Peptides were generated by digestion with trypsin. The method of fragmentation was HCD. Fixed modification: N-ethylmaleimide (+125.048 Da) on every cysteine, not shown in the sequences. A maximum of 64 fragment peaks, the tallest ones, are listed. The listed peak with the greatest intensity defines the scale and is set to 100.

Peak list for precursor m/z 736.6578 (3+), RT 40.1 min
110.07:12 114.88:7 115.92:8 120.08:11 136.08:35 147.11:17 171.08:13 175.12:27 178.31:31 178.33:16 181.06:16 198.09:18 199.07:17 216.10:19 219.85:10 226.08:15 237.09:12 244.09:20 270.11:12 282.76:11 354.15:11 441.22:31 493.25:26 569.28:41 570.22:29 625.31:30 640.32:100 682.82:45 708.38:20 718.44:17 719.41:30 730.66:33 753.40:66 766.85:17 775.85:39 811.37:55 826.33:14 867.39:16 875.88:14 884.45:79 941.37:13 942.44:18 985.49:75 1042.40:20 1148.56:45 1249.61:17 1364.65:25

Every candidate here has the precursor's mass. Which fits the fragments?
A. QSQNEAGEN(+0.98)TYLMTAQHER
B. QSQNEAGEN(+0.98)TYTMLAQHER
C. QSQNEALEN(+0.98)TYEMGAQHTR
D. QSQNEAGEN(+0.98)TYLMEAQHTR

The answer is B. Matches among the b and y ions: 15 for A, 17 for B, 5 for C and 12 for D.

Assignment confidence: high, 99%
Peak identities: 110.07 imm H, 136.08 imm Y, 175.12 y1+, 198.09 b2-H2O+, 199.07 b2-NH3+, 216.10 b2+, 226.08 int. NE-H2O, 244.09 int. NE, 441.22 y3+, 493.25 y8++, 569.28 y4+, 570.22 b5-NH3+, 625.31 y10++, 640.32 y5+, 682.82 y11++, 730.66 prec-H2O+++, 753.40 y6+, 766.85 y13-H2O++, 775.85 y13++, 811.37 y14++, 826.33 b8-H2O+, 867.39 y15-NH3++, 875.88 y15++, 884.45 y7+, 941.37 b9-H2O+, 985.49 y8+, 1042.40 b10-H2O+, 1148.56 y9+, 1249.61 y10+, 1364.65 y11+